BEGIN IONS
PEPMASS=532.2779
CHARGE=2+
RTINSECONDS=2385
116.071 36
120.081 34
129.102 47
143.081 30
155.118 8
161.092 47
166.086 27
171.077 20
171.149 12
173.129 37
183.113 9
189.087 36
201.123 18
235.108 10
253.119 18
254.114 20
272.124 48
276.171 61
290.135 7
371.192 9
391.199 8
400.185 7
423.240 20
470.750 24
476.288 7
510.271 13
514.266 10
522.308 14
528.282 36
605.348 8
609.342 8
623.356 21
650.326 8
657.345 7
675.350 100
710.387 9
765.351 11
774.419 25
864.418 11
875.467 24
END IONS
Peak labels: 166.09 = y1; 253.12 = y2; 400.19 = y3; 528.28 = y4; 675.35 = y5; 774.42 = y6; 875.47 = y7; 189.09 = b2; 290.14 = b3; 235.11 = y2-18; 510.27 = y4-18; 657.35 = y5-18; 171.08 = b2-18; 272.12 = b3-18; 371.19 = b4-18; 161.09 = a2; 173.13 = internal TV-28; 183.11 = internal TV-18; 201.12 = internal TV; 276.17 = internal FK; 423.24 = internal FKF; 476.29 = internal TVFK; 522.31 = internal VFKF; 120.08 = imm(F)
Likeliest peptide: STTVFKFSF 99%
Modified residues: none
Calculated monoisotopic mass: 1062.5386 Da
Precursor mass error: +2.5 ppm
Bond coverage: 7 of 8
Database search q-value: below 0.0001
Protein: Aldose 1-epimerase (Celly_0413, F0RIC2)
Residues: 339-347
Protein's organism: Cellulophaga lytica

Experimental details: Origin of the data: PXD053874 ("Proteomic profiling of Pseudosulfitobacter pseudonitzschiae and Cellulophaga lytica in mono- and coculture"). Organisms in this study: Cellulophaga lytica and Pseudosulfitobacter pseudonitzschiae. Proteins were digested with trypsin. Mass spectrometer Orbitrap Exploris 480, fragmentation HCD.